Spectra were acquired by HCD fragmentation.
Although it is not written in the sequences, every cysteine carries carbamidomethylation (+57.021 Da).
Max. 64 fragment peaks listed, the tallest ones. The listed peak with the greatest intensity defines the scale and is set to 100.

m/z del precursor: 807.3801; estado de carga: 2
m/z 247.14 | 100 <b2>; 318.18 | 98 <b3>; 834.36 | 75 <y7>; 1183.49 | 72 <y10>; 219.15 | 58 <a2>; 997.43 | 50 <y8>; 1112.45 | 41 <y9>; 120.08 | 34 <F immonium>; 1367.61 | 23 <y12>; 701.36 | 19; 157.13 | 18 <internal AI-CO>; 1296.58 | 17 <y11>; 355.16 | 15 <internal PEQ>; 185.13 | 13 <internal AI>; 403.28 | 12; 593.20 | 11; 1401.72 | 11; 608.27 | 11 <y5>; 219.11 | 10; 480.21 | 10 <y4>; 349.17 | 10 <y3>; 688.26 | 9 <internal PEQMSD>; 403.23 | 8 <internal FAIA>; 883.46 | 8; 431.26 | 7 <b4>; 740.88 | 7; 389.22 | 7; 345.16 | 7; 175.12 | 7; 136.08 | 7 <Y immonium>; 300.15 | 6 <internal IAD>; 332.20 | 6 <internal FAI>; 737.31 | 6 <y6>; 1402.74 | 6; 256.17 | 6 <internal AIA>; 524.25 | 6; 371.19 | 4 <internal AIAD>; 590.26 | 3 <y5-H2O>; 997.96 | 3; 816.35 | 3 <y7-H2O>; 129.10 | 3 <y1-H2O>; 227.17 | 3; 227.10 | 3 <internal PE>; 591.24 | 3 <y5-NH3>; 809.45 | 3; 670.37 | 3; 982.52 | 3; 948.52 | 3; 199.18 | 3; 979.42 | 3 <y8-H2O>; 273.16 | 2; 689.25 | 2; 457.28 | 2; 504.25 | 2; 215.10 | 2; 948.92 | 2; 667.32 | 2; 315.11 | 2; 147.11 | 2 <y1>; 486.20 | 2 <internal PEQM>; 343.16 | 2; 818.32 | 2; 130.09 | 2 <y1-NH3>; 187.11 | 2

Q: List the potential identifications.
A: {"VFAIADYPEQMSDK": "99%"}

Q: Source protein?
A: PAX-interacting protein 1 (PAXIP1, Q6ZW49), residues 610 to 623.